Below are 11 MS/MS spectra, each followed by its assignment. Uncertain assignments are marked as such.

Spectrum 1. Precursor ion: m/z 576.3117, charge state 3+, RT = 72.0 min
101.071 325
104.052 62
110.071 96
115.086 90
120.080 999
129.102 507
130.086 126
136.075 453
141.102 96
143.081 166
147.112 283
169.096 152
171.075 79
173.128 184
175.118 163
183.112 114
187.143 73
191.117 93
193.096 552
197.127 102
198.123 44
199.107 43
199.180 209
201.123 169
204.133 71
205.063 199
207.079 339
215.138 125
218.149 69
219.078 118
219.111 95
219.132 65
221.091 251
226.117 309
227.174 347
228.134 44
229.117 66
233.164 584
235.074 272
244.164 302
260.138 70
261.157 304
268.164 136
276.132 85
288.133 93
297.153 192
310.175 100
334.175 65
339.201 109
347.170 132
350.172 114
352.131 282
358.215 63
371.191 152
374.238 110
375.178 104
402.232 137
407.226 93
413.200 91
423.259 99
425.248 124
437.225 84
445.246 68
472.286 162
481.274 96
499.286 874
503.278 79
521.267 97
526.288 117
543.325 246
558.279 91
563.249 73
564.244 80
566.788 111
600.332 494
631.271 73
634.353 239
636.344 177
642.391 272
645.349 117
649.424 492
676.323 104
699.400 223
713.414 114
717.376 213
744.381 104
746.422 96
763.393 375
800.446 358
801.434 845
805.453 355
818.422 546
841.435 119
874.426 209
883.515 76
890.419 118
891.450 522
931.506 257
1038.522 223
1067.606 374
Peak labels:
147.112: y1 +K
218.149: y2 +A
402.232: y4 +PS
499.286: y5 +P
600.332: y6 +T
713.414: y7 +I
800.446: y8 +S
1067.606: y11 +PAV
746.422: y15 2+
235.074: b2 +M[Oxidation]S
129.102: y1-H2O
130.086: y1-NH3
201.123: y2-NH3
481.274: y5-H2O
171.075: b2-CH4SO
207.079: a2
101.071: immonium Q
104.052: immonium M
Putative IDs: {"M[Oxidation]SPQAKPAVSITPPSAK picked at isotope +1": "98%"}
Molecular formula: C75H128N20O24S; Observed mass: 1725.913 Da (M+1 peak)

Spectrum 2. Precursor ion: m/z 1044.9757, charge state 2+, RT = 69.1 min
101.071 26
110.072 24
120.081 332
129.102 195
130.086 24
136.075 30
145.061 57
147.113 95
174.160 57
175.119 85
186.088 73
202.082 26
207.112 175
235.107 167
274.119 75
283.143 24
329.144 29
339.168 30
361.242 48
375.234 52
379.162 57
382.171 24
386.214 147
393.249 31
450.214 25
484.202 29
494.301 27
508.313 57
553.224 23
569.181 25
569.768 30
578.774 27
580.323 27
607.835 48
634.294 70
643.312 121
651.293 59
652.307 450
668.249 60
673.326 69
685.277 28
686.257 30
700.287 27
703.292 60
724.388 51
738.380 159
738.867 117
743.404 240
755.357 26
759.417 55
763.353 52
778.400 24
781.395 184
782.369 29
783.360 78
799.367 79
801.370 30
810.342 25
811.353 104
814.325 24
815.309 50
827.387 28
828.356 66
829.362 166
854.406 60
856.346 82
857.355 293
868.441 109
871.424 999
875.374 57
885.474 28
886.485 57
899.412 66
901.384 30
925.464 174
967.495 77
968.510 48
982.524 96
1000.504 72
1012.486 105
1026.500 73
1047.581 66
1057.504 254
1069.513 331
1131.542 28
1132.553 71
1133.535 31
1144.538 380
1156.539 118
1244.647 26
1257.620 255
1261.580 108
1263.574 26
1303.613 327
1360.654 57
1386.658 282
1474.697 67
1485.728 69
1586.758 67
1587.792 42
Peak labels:
175.119: y1 +R
386.214: y3 +PN
673.326: y6 +GTE
871.424: y8 +PT
1057.504: y9 +W
1144.538: y10 +S
1257.620: y11 +L
1386.658: y12 +E
1485.728: y13 +V
202.082: b2 +NS
703.292: b7
854.406: y8-NH3
685.277: b7-H2O
686.257: b7-NH3
814.325: b8-H2O
815.309: b8-NH3
Putative IDs: {"NSN[Deamidated]GETVELSWPTGTEPNR": "90%"}
Molecular formula: C87H133N25O35; Precursor mass error: -1.3 ppm; Observed mass: 2087.937 Da

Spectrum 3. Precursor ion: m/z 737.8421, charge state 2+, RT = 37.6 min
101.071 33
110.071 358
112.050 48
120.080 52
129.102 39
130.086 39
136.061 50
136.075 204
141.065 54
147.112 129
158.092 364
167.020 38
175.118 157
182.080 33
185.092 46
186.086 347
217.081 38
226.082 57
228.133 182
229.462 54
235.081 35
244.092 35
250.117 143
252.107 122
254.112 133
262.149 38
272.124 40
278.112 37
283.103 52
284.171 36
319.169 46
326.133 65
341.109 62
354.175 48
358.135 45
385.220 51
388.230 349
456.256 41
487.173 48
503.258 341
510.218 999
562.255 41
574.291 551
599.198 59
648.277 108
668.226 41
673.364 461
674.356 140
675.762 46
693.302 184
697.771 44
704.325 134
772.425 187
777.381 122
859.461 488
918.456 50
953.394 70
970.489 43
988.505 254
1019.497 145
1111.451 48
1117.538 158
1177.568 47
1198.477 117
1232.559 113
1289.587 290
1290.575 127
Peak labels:
175.118: y1 +R
388.230: y3 +NV
503.258: y4 +N[Deamidated]
574.291: y5 +A
673.364: y6 +V
772.425: y7 +V
859.461: y8 +S
988.505: y9 +E
1117.538: y10 +E
1232.559: y11 +D
1289.587: y12 +G
186.086: b2 +NA
358.135: b4 +GD
487.173: b5 +E
970.489: y9-H2O
226.082: b3-NH3
341.109: b4-NH3
599.198: b6-NH3
158.092: a2
217.081: ES internal
244.092: AGD internal
Putative IDs: {"NAGDEESVVAN[Deamidated]NVR": "98%"}
Molecular formula: C58H95N19O26; Precursor mass error: +0.1 ppm; Observed mass: 1473.670 Da

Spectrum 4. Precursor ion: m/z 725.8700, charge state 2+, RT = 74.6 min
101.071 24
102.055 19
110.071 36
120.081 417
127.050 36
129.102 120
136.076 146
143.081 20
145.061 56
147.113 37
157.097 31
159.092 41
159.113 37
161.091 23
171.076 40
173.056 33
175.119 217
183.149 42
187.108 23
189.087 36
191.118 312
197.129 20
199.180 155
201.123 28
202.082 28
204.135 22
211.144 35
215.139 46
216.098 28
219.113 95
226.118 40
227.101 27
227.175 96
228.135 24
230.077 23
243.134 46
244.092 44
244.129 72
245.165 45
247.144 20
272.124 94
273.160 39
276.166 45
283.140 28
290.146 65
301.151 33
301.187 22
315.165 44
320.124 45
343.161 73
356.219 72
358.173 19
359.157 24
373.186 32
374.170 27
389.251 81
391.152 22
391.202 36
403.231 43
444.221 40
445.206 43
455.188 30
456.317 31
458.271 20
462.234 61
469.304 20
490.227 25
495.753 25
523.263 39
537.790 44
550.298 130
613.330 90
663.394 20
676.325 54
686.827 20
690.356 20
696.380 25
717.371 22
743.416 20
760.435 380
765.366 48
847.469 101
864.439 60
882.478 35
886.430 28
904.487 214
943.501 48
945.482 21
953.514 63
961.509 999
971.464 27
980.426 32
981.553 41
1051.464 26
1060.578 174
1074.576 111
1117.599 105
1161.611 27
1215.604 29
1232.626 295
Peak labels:
175.119: y1 +R
290.146: y2 +D
403.231: y3 +I
550.298: y4 +F
760.435: y6 +PI
847.469: y7 +S
904.487: y8 +G
961.509: y9 +G
1060.578: y10 +V
1117.599: y11 +G
1232.626: y12 +N[Deamidated]
690.356: y13 2+ +F
219.113: b2 +AF
490.227: b5 +N[Deamidated]GV
743.416: y6-NH3
943.501: y9-H2O
1215.604: y12-NH3
191.118: a2
462.234: a5
127.050: GS-H2O internal
129.102: GV-CO internal
145.061: GS internal
157.097: GV internal
173.056: N[Deamidated]G internal
183.149: PI-CO internal
202.082: GGS internal
211.144: PI internal
272.124: N[Deamidated]GV internal
301.151: VGGS internal
320.124: FN[Deamidated]G internal
120.081: immonium F
Putative IDs: {"AFN[Deamidated]GVGGSPIFIDR": "99%"}
Molecular formula: C66H99N17O20; Precursor mass error: +0.2 ppm; Observed mass: 1449.725 Da

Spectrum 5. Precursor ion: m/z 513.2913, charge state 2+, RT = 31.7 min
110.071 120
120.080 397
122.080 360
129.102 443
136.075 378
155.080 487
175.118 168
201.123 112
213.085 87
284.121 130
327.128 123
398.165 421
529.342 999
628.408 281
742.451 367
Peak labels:
175.118: y1 +R
529.342: y5
628.408: y6 +V
742.451: y7 +N
155.080: b2 +[Delta:H(2)C(2)]-AG
284.121: b3 +E
398.165: b4 +N
Putative IDs: {"[Delta:H(2)C(2)]-AGENVGALLR": "90%"}
Precursor mass error: +1.5 ppm; Observed mass: 1024.568 Da

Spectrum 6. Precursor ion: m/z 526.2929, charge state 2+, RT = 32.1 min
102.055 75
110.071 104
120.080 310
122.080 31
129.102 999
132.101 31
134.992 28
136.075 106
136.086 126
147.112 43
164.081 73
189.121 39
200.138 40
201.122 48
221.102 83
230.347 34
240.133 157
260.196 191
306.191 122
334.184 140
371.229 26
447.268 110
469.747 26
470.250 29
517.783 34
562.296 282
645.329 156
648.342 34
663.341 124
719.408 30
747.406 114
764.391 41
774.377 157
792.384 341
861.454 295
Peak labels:
132.101: y1 +L
260.196: y2 +K
164.081: b1 +[Delta:H(2)C(2)]-H
221.102: b2 +G
334.184: b3 +I
447.268: b4 +L
562.296: b5 +D
663.341: b6 +T
792.384: b7 +E
371.229: y3-H2O
645.329: b6-H2O
774.377: b7-H2O
136.086: a1
306.191: a3
764.391: a7
102.055: immonium E
110.071: immonium H
Putative IDs: {"[Delta:H(2)C(2)]-HGILDTEKL": "85%"}
Precursor mass error: +0.3 ppm; Observed mass: 1050.571 Da

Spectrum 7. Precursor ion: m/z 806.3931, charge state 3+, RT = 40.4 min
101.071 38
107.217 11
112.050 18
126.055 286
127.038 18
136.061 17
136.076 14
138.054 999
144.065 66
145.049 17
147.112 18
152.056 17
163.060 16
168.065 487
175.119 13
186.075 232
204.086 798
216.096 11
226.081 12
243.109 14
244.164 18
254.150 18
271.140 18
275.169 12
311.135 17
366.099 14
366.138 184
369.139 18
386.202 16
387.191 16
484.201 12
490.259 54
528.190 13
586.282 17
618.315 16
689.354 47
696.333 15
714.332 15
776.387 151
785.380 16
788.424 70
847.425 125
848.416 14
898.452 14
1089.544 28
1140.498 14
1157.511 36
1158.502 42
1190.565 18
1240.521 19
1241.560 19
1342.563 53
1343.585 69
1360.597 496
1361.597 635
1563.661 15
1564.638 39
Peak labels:
147.112: y1 +K
275.169: y2 +Q
490.259: y4 +SQ
618.315: y5 +Q
689.354: y6 +A
776.387: y7 +S
847.425: y8 +A
1089.544: y10 +NQ
1190.565: y11 +T
696.333: y13 2+ +NS
387.191: b4
586.282: b6 +QA
714.332: b7 +Q
785.380: b8 +A
898.452: b9 +I
386.202: y3-NH3
254.150: b3-H2O
244.164: a3
101.071: immonium Q
Putative IDs: {"ASLDQAQAIQNSTNQASAQSQQK": "90%"}
Molecular formula: C96H161N33O40; Precursor mass error: -0.2 ppm; Observed mass: 2416.157 Da

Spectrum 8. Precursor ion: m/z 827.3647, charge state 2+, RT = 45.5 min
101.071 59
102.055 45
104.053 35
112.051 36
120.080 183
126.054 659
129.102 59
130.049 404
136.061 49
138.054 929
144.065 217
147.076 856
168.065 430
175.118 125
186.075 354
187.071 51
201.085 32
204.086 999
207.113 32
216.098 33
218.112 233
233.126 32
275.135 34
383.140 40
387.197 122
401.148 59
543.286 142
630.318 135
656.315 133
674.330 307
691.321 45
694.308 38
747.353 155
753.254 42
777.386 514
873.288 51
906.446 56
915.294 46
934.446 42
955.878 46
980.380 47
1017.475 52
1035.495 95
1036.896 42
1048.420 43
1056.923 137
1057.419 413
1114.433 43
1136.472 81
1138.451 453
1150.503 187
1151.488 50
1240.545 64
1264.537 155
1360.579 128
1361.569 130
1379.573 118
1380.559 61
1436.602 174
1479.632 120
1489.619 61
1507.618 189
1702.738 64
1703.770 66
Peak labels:
147.076: y1 +Q
218.112: y2 +A
275.135: y3 +G
980.380: y9
187.071: b2 +EG
674.330: b6
934.446: b8 +PY
1035.495: b9 +T
1150.503: b10 +D
1379.573: b12 +NN[Deamidated]
1436.602: b13 +G
1507.618: b14 +A
130.049: y1-NH3
201.085: y2-NH3
401.148: b4-H2O
656.315: b6-H2O
1017.475: b9-H2O
1361.569: b12-H2O
1489.619: b14-H2O
102.055: a1
906.446: a8
101.071: immonium Q
104.053: immonium M
Putative IDs: {"EGMTVRPYTDNN[Deamidated]GAQ": "98%"}
Molecular formula: C67H104N20O27S; Precursor mass error: +2.9 ppm; Observed mass: 1652.715 Da

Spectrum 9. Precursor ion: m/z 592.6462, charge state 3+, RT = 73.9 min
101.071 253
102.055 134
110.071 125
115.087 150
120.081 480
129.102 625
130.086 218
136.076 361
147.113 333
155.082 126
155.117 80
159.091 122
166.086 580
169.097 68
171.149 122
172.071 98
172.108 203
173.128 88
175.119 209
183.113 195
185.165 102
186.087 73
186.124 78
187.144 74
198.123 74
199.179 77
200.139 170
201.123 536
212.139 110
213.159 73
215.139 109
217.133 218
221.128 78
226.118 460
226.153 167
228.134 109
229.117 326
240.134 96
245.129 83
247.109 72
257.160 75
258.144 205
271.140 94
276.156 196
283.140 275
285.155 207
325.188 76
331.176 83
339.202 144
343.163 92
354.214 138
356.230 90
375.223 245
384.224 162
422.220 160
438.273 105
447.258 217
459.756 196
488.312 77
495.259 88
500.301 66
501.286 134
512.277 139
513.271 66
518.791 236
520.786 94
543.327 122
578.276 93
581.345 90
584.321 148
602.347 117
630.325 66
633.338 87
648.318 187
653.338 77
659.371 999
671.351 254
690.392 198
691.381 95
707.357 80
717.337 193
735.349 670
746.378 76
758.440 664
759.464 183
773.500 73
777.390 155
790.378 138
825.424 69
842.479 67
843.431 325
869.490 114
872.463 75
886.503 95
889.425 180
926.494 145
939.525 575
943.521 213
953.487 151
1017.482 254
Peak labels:
147.113: y1 +K
276.156: y2 +E
375.223: y3 +V
488.312: y4 +I
602.347: y5 +N
659.371: y6 +G
758.440: y7 +V
886.503: y8 +Q
943.521: y9 +G
520.786: y10 2+ +P
226.153: b2 +KP
354.214: b3 +Q
501.286: b4 +F
648.318: b5 +M[Oxidation]
735.349: b6 +S
889.425: b8 +PG
1017.482: b9 +Q
129.102: y1-H2O
130.086: y1-NH3
258.144: y2-H2O
926.494: y9-NH3
512.277: y10-NH3 2+
169.097: b3-NH3 2+
584.321: b5-CH4SO
671.351: b6-CH4SO
717.337: b6-H2O
825.424: b8-CH4SO
953.487: b9-CH4SO
707.357: a6
271.140: VGN internal
283.140: PGQ internal
285.155: GQV internal
384.224: VGNI internal
101.071: immonium Q
102.055: immonium E
120.081: immonium F
Putative IDs: {"KPQFM[Oxidation]SPGQVGNIVEK picked at isotope +1": "99%"}
Molecular formula: C78H127N21O24S; Observed mass: 1774.917 Da (M+1 peak)

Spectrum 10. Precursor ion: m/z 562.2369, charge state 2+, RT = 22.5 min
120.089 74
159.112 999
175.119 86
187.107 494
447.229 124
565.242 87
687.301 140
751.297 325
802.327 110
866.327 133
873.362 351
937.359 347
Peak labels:
175.119: y1 +R
565.242: y4 +QM[Oxidation]D
751.297: y6 +GE
866.327: y7 +N[Deamidated]
937.359: y8 +A
187.107: b2 +SV
687.301: b7
802.327: y7-CH4SO
873.362: y8-CH4SO
159.112: a2
Putative IDs: {"SVAN[Deamidated]GEQM[Oxidation]DR": "99%"}
Molecular formula: C42H70N14O20S; Precursor mass error: -1.7 ppm; Observed mass: 1122.459 Da

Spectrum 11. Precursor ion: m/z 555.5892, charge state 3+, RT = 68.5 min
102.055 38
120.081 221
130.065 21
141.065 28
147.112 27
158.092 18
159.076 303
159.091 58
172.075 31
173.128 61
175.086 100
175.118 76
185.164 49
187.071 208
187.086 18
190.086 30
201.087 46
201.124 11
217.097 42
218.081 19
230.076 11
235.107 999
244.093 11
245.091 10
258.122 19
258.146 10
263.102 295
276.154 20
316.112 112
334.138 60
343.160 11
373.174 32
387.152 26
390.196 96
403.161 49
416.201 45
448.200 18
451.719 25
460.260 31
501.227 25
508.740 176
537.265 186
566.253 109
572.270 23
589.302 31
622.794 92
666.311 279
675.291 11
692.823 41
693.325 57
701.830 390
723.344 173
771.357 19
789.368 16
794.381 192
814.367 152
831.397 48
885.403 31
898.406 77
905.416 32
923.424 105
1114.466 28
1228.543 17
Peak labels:
175.118: y1 +R
460.260: y3 +RE
589.302: y4 +E
831.397: y6 +P[Oxidation]E
416.201: y6 2+
451.719: y7 2+ +A
508.740: y8 2+ +N
566.253: y9 2+ +D
622.794: y10 2+ +I
666.311: y11 2+ +S
701.830: y12 2+ +A
263.102: b2 +DF
334.138: b3 +A
158.092: y1-NH3
814.367: y6-NH3
885.403: y7-NH3
1114.466: y9-NH3
692.823: y12-H2O 2+
245.091: b2-H2O
403.161: b4-H2O
235.107: a2
141.065: AS-H2O internal
159.076: AS internal
173.128: SI-CO internal
201.124: SI internal
230.076: DN internal
343.160: IDN internal
102.055: immonium E
120.081: immonium F
693.325: y12-H2O 2+ 13C
Putative IDs: {"DFASIDNAP[Oxidation]EERER": "75%"}
Observed mass: 1663.746 Da

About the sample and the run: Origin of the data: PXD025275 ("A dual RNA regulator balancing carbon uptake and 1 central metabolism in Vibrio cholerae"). Derived from Vibrio cholerae O1 biovar El Tor str. N16961. Sample details: material: cell lysate immunoprecipitate; genotype: wild type with empty vector control; treatment: anti-FLAG pull-down; medium: LB; time: mid-log phase. The protease here was trypsin. Note that the data were acquired on Q Exactive Plus with HCD fragmentation.